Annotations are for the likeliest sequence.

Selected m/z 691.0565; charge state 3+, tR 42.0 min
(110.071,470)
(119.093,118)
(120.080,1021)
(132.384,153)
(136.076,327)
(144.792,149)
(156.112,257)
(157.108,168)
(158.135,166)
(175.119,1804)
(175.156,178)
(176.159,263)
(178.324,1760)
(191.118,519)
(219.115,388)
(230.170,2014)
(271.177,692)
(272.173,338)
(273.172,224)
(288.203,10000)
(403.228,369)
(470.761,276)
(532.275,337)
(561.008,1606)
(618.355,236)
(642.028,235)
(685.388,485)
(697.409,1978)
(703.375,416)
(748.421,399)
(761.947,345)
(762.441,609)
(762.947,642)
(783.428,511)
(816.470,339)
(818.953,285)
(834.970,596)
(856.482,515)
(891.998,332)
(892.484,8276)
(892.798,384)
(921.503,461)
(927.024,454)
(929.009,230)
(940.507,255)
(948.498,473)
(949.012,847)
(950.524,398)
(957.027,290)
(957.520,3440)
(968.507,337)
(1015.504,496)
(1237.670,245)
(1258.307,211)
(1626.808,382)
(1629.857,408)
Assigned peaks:
m/z 175.119: y1+
m/z 288.203: y2+
m/z 403.228: y3+
m/z 532.275: y4+
m/z 927.024: y12++
m/z 618.355: y12+++
m/z 219.115: b2+
m/z 748.421: b5+
m/z 968.507: b7+
m/z 834.970: b11++
m/z 892.484: b12++
m/z 949.012: b13++
m/z 157.108: y1-H2O+
m/z 271.177: y2-NH3+
m/z 761.947: b10-NH3++
m/z 940.507: b13-NH3++
m/z 191.118: a2+
m/z 685.388: parent-NH3+++
m/z 120.080: imm F
m/z 136.076: imm Y
m/z 230.170: tag ion
ID: FAGDK[TMT6plex]GYLTK[TMT6plex]EDLR
Posterior probability: 0.99
Calculated monoisotopic mass: 2070.1515 Da; Error: -1.9 ppm; Explained intensity: 61%; Bond coverage: 7 of 13; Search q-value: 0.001; Protein match: Protein S100-A10 (S100A10, P60903); Protein positions: 19-32; Taxon: Homo sapiens; Observed mass: 2070.148 Da

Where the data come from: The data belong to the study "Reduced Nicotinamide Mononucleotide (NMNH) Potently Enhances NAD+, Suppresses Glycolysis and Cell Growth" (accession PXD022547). Derived from Homo sapiens. Conditions of this sample: material: cultured cells. Cleaved with trypsin. Fragment spectra were generated by HCD and measured on Orbitrap Fusion Lumos.